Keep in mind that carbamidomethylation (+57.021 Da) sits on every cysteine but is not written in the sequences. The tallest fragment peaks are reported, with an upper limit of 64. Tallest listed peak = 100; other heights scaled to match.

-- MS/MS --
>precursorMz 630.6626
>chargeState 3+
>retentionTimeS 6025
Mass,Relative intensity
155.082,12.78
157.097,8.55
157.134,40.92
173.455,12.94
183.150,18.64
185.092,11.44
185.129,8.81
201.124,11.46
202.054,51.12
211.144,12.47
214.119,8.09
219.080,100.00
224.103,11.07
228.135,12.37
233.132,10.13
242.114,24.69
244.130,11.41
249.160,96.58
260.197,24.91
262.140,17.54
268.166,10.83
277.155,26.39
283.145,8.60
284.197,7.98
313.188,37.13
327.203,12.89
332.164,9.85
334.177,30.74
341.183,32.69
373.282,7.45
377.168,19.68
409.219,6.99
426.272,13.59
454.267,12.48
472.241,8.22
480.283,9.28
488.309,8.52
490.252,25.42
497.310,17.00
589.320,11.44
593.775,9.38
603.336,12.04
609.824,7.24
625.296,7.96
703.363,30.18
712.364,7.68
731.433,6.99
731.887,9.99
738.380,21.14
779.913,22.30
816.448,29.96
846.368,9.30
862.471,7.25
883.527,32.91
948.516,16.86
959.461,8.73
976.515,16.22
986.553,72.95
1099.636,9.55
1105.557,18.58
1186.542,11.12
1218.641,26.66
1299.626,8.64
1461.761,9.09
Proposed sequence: AM(+15.99)LPSGVLENMKDDILK, probability 99%
Error: +1.1 ppm; Explained intensity: 32%; Species: Fusobacterium nucleatum; Observed mass: 1888.966 Da; Stretches of unproven order: A1-M2, S5-V7, L16-K17
Marked peaks:
219.08 b2
341.18 int(PSGV)
1218.64 y10
260.20 y2
242.11 int(PSG)
779.91 y14^2+
1105.56 y9
976.52 y8
155.08 b2-CH4SO
454.27 int(PSGVL)
603.34 y5
244.13 int(SGV)
224.10 int(PSG-H2O)
268.17 b3-CH4SO
332.16 b3
1461.76 y13
488.31 y4
472.24 int(KDDI)
373.28 y3
862.47 y7
609.82 y10^2+
731.43 y6

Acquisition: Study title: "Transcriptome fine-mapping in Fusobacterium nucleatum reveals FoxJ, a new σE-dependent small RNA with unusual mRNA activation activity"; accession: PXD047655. The sample was obtained from Fusobacterium nucleatum subsp. nucleatum ATCC 23726. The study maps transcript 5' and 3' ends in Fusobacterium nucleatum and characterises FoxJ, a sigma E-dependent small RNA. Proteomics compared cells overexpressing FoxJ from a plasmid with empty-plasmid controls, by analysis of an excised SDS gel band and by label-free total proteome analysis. Recorded for this sample: strain: ATCC 23726; material: cells; genome: NZ_CP028109.1. Protease for the digest: trypsin. Instrument = Orbitrap Fusion; fragmentation = HCD.